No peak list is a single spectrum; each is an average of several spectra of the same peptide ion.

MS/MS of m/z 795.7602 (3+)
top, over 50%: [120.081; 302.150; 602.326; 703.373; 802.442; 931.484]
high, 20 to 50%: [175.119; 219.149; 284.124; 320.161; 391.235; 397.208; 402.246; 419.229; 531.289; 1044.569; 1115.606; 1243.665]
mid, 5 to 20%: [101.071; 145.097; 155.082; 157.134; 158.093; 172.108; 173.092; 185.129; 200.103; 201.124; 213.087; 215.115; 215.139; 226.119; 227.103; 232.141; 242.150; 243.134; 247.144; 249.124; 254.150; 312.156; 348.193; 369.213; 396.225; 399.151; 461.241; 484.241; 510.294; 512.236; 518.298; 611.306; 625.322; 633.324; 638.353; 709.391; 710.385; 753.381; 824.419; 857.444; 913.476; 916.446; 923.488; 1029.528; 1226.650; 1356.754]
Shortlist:
* ATFVVDPQ[+0.9840]GIIQAIEVTAEGIGR, probability 99%
Modifications: deamidation on Q8
Monoisotopic mass: 2384.2587 Da
Backbone bonds with an ion: 18 of 22
Source protein: Alkyl hydroperoxide reductase C (ahpC, P0AE08)
Location: 121-143
Organism: Escherichia coli
Residues the ladder does not order: A1-T2, P7-G9, G20-I21
Assigned peaks:
* 120.081 = imm. F
* 302.150 = b3-H2O
* 931.484 = y9
* 703.373 = y7
* 802.442 = y8
* 602.326 = y6
* 402.246 = y4
* 419.229 = b4
* 1044.569 = y10
* 1115.606 = y11
* 320.161 = b3
* 531.289 = y5
* 1243.665 = y12
* 397.208 = internal PQ[+0.9840]GI
* 284.124 = internal PQ[+0.9840]G
* 391.235 = a4
* 175.119 = y1
* 219.149 = internal FV-CO
* 232.141 = y2
* 242.150 = internal IQ
* 399.151 = internal DPQ[+0.9840]G
* 1356.754 = y13
* 173.092 = b2
* 518.298 = b5
* 101.071 = imm. Q
* 247.144 = internal FV
* 1029.528 = b10
* 510.294 = internal PQ[+0.9840]GII
* 155.082 = b2-H2O
* 227.103 = internal PQ[+0.9840]
* 243.134 = internal IE
* 145.097 = a2
* 633.324 = b6
* 638.353 = internal PQ[+0.9840]GIIQ
* 157.134 = internal AI-CO
* 201.124 = internal VT
* 916.446 = b9
* 200.103 = internal QA
* 913.476 = y9-H2O
* 185.129 = internal AI
* 215.115 = y2-NH3
* 1226.650 = y12-NH3
* 172.108 = internal QA-CO
* 158.093 = y1-NH3
* 461.241 = internal FVVD
* 215.139 = internal IE-CO
* 249.124 = internal TF
* 348.193 = internal TFV
* 213.087 = internal DP
* 312.156 = internal VDP

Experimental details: The origin of the sample is Escherichia coli. For these spectra the fragmentation method was HCD.